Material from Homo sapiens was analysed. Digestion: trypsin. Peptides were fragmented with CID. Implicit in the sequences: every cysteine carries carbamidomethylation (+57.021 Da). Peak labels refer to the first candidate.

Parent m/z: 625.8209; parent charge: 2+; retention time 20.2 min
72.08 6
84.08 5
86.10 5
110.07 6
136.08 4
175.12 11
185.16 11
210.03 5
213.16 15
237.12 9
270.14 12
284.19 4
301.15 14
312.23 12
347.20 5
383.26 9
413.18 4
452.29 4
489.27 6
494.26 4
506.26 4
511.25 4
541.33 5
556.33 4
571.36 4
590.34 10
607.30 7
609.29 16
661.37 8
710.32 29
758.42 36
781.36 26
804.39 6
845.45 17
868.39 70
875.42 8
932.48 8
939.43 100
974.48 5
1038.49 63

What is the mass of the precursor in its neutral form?
Subtract 1.00728 from the m/z and multiply the result by 2: 1249.627 Da.

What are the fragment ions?
175.12 y1 +R, 710.32 y6, 781.36 y7 +A, 868.39 y8 +S, 939.43 y9 +A, 1038.49 y10 +V, 213.16 b2 +VL, 312.23 b3 +V, 383.26 b4 +A, 541.33 b6 +SA, 875.42 y9-CH4SO, 452.29 b5-H2O, 185.16 a2, 72.08 immonium V, 86.10 immonium L/I

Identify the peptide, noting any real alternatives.
VLVASATM[Oxidation]DTAR, probability 99%